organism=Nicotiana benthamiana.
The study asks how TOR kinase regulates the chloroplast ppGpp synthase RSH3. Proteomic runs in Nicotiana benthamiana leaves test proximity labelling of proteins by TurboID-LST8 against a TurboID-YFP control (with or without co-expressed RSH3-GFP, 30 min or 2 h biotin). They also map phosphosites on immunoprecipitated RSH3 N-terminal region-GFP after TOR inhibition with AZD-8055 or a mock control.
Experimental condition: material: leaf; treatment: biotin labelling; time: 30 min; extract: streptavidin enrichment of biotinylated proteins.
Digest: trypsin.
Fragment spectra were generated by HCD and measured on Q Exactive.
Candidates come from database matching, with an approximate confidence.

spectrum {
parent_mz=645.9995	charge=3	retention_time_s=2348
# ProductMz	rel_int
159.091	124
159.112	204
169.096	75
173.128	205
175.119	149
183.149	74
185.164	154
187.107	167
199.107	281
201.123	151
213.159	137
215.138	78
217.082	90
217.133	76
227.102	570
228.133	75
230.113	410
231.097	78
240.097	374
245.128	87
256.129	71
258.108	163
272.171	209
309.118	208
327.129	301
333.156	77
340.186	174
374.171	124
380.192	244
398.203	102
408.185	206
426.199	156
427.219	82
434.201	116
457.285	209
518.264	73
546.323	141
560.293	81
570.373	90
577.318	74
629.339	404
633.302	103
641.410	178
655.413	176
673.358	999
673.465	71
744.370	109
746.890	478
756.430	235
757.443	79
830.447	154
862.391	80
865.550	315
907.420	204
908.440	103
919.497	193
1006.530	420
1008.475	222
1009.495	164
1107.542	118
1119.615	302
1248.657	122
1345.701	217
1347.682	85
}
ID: EQSVFPELSYDALGKPR (very strong)
Modifications: none
Chemical formula: C87H134N22O28
Calculated monoisotopic mass: 1934.9738 Da
Precursor error: +1.5 ppm
Backbone bonds with an ion: 13 of 16
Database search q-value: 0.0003
Peak assignments: [(175.119, "y(1)"), (272.171, "y(2)"), (457.285, "y(4)"), (570.373, "y(5)"), (641.410, "y(6)"), (756.430, "y(7)"), (919.497, "y(8)"), (1006.530, "y(9)"), (1119.615, "y(10)"), (1248.657, "y(11)"), (1345.701, "y(12)"), (673.358, "y(12)++"), (746.890, "y(13)++"), (258.108, "b(2)"), (240.097, "b(2)-H2O"), (327.129, "b(3)-H2O"), (426.199, "b(4)-H2O"), (230.113, "a(2)"), (159.112, "int SV-CO"), (169.096, "int SV-H2O"), (173.128, "int LS-CO"), (187.107, "int SV"), (199.107, "int PE-CO"), (201.123, "int LS"), (217.133, "int FP-CO"), (227.102, "int PE"), (245.128, "int FP"), (340.186, "int PEL"), (374.171, "int FPE"), (427.219, "int PELS")]